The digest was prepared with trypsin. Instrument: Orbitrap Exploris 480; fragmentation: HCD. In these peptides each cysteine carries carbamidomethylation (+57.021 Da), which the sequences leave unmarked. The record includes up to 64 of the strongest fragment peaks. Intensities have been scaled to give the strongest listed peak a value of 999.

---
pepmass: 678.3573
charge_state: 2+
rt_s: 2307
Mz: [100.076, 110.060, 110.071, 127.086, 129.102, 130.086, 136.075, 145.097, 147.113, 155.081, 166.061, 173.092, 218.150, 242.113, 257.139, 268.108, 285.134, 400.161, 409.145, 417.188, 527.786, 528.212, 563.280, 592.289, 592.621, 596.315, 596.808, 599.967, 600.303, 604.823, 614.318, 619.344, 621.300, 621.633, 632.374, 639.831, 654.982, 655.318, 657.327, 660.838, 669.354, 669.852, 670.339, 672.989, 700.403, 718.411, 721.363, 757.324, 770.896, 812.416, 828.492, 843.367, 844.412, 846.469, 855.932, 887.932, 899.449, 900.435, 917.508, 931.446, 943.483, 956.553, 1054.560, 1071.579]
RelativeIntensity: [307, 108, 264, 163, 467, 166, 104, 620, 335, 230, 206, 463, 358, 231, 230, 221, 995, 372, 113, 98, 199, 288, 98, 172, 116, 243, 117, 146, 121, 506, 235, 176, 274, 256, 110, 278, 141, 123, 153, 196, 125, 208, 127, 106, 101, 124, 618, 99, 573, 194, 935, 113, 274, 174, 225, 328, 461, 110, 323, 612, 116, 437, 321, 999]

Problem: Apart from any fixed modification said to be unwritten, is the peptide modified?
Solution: No, none.

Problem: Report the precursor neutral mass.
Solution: A neutral mass of 1354.700 Da follows from (m/z − 1.00728) × 2.

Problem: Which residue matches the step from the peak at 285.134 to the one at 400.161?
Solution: A gap of 115.027 fits aspartate (D), residue mass 115.027.

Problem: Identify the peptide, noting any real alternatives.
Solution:
* FHDQPVSIERK, near certain, 99%

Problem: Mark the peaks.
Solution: 110.07 (immonium H), 129.10 (y_1-18), 130.09 (y_1-17), 147.11 (y_1), 257.14 (a_2), 285.13 (b_2), 400.16 (b_3), 596.32 (y_10-17^2), 604.82 (y_10^2), 632.37 (y_5), 669.35 (parent-18^2), 828.49 (y_7), 956.55 (y_8), 1054.56 (y_9-17), 1071.58 (y_9)
Probably mixed in: ATSSM(+15.99)VYSHHAQVSNSIAK, 3+, precursor 678.66. Ions: 173.09 (b_2), 218.15 (y_2), 619.34 (y_6), 718.41 (y_7), 846.47 (y_8), 917.51 (y_9)